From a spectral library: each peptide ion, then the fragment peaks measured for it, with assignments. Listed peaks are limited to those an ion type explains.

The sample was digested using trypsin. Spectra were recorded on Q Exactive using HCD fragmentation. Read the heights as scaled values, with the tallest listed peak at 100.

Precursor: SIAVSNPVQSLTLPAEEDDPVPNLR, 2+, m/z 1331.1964
201.123 -> 4 (b2)
272.160 -> 11 (b3)
325.187 -> 8 (internal-PVQ)
343.234 -> 3 (a4)
371.229 -> 6 (b4)
398.204 -> 3 (internal-VSNP)
412.219 -> 3 (internal-PVQS)
440.251 -> 2 (b5-H2O)
458.262 -> 2 (b5)
499.299 -> 27 (y4)
525.304 -> 2 (internal-PVQSL)
554.294 -> 6 (b6-H2O)
572.305 -> 5 (b6)
626.353 -> 3 (internal-PVQSLT)
695.421 -> 31 (y6)
750.416 -> 3 (b8-H2O)
751.405 -> 3 (b8-NH3)
768.427 -> 3 (b8)
810.447 -> 9 (y7)
878.474 -> 3 (b9-H2O)
879.467 -> 3 (b9-NH3)
896.486 -> 5 (b9)
925.476 -> 3 (y8)
965.506 -> 4 (b10-H2O)
966.497 -> 3 (b10-NH3)
983.517 -> 4 (b10)
1045.546 -> 3 (y19++)
1054.518 -> 4 (y9)
1078.597 -> 3 (b11-H2O)
1096.602 -> 2 (b11)
1179.636 -> 6 (b12-H2O)
1183.558 -> 3 (y10)
1197.652 -> 3 (b12)
1254.602 -> 3 (y11)
1292.725 -> 6 (b13-H2O)
1310.732 -> 3 (b13)
1351.651 -> 100 (y12)
1464.734 -> 18 (y13)
1565.783 -> 25 (y14)
1678.868 -> 9 (y15)
1765.900 -> 17 (y16)
1876.933 -> 5 (y17-NH3)
1893.962 -> 8 (y17)
2090.093 -> 15 (y19)
2291.164 -> 3 (y21)
Conf.: firm

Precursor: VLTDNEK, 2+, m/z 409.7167
72.082 -> 100 (immonium V)
74.061 -> 4 (immonium T)
84.081 -> 10 (immonium K-NH3)
86.097 -> 57 (immonium L/I)
87.056 -> 3 (immonium N)
129.102 -> 24 (y1-H2O)
130.087 -> 4 (y1-NH3)
147.113 -> 9 (y1)
185.165 -> 68 (a2)
213.160 -> 16 (b2)
217.082 -> 3 (internal-TD)
244.093 -> 3 (internal-NE)
258.145 -> 3 (y2-H2O)
276.154 -> 5 (y2)
331.125 -> 2 (internal-TDN)
351.179 -> 5 (y6-H2O++)
373.172 -> 3 (y3-NH3)
390.198 -> 10 (y3)
400.711 -> 3 (parent-H2O++)
460.168 -> 4 (internal-TDNE)
505.224 -> 6 (y4)
588.263 -> 2 (y5-H2O)
589.250 -> 1 (y5-NH3)
606.273 -> 55 (y5)
701.349 -> 5 (y6-H2O)
719.356 -> 15 (y6)
Conf.: firm

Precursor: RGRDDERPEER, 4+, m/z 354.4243
102.055 -> 94 (immonium E)
112.088 -> 13 (immonium R-NH3)
158.093 -> 13 (y1-NH3)
175.119 -> 89 (y1)
243.134 -> 46 (b4++)
265.632 -> 19 (y4++)
295.814 -> 24 (b7+++)
300.646 -> 83 (b5++)
304.163 -> 31 (y2)
343.681 -> 23 (y5++)
349.923 -> 15 (parent-H2O++++)
350.171 -> 24 (parent-NH3++++)
350.420 -> 33 (parent-NH3++++ 13C)
399.200 -> 18 (y6-H2O++)
408.204 -> 100 (y6++)
420.195 -> 36 (y10+++)
465.719 -> 18 (y7++)
530.258 -> 20 (y4)
Conf.: firm

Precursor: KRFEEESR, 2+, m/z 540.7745
84.045 -> 12 (immonium E-H2O)
84.081 -> 45 (immonium K-NH3)
102.055 -> 15 (immonium E)
112.087 -> 12 (immonium R-NH3)
175.119 -> 84 (y1)
262.151 -> 100 (y2)
391.194 -> 16 (y3)
476.729 -> 16 (y7++)
531.772 -> 33 (parent-H2O++)
532.264 -> 82 (parent-NH3++)
796.344 -> 18 (y6)
819.399 -> 49 (b6)
Conf.: firm